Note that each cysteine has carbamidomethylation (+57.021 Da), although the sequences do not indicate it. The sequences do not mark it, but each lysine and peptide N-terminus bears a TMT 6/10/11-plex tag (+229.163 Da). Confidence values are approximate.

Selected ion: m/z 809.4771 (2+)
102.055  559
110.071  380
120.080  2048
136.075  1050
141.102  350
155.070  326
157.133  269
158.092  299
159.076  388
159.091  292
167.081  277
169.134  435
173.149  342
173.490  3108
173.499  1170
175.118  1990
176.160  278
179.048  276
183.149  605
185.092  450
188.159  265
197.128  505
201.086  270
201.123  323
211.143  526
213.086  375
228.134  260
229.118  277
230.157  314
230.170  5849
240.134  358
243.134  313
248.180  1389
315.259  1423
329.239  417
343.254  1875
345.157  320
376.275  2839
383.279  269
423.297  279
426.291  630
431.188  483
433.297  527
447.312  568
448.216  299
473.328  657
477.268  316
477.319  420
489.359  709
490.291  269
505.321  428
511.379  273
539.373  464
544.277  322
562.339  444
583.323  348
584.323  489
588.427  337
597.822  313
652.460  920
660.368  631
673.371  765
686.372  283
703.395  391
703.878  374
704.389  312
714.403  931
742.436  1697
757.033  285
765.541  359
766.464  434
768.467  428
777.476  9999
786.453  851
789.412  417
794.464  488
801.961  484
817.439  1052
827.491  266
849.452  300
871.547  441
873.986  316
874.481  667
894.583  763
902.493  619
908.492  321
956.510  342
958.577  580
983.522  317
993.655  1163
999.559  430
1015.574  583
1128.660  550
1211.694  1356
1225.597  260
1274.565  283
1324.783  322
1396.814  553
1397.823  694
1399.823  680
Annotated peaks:
175.12 → y1
448.22 → y4
660.37 → y6
789.41 → y7
902.49 → y8
1015.57 → y9
1128.66 → y10
343.25 → b1
490.29 → b2
958.58 → b6
158.09 → y1-NH3
431.19 → y4-NH3
544.28 → y5-NH3
1211.69 → y11-CH4SO
426.29 → b2-CH4SO
539.37 → b3-CH4SO
652.46 → b4-CH4SO
765.54 → b5-CH4SO
894.58 → b6-CH4SO
993.66 → b7-CH4SO
315.26 → a1
777.48 → parent-CH4SO++
102.06 → Imm-E
230.17 → tag ion
Proposed sequence: LM(+15.99)LLLEVISGER
Confidence: fairly high, 90%
Also possible: n/a
Modified residues: oxidation on M2
Precursor error: +1.4 ppm
Intensity explained: 43%
Cleavages seen: 8 of 11
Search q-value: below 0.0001
Protein: Actinin, alpha 4 (ACTN4, A0A0B8S0C5)
Neutral mass: 1616.940 Da

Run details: The sample was obtained from Sus scrofa domesticus. The sample: strain: Large White; material: myocardial tissue. The protease here was trypsin. The spectra come from Orbitrap Fusion, and fragmentation was by HCD.